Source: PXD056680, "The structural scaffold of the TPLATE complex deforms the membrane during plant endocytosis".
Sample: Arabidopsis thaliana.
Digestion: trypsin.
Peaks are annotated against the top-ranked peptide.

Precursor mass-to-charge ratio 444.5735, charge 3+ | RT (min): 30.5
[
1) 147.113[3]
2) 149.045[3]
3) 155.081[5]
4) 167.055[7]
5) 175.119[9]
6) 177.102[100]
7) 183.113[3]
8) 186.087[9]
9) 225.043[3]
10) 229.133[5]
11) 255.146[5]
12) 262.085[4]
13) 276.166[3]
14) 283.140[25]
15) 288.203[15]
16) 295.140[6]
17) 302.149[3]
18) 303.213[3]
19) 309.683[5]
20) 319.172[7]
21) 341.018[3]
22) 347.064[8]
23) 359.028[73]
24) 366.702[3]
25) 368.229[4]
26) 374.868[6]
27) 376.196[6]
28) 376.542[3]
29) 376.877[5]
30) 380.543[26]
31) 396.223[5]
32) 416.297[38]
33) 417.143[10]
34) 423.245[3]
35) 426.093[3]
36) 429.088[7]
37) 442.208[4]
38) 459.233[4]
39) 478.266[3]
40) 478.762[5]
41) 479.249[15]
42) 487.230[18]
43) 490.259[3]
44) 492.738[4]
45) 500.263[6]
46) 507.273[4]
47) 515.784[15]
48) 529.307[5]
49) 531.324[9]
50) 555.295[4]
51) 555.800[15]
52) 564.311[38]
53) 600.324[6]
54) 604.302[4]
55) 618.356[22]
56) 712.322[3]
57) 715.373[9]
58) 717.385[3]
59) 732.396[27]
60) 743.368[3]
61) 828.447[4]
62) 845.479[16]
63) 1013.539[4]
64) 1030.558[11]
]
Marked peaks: 147.113 [y1+ +K]; 303.213 [y2+ +R]; 416.297 [y3+ +L]; 531.324 [y4+ +D]; 618.356 [y5+ +S]; 309.683 [y5++]; 732.396 [y6+ +N]; 366.702 [y6++]; 845.479 [y7+ +L]; 423.245 [y7++]; 1030.558 [y9+ +GQ]; 515.784 [y9++]; 564.311 [y10++ +P]; 376.542 [y10+++]; 302.149 [b2+ +(cam)-FP]; 487.230 [b4+ +GQ]; 715.373 [y6-NH3+]; 828.447 [y7-NH3+]; 478.266 [y8-H2O++]; 478.762 [y8-NH3++]; 1013.539 [y9-NH3+]; 507.273 [y9-NH3++]; 555.800 [y10-NH3++]; 177.102 [a1+]; 459.233 [a4+]; 155.081 [internal PG]; 186.087 [internal GQ]; 283.140 [internal PGQ]; 396.223 [internal PGQL]; 376.877 [y10+++ M+1]
ID: (cam)-FPGQLNSDLRK - 90%
Monoisotopic mass: 1330.6993 Da
Precursor error: -0.5 ppm
Bond coverage: 9 of 10
Observed mass: 1330.699 Da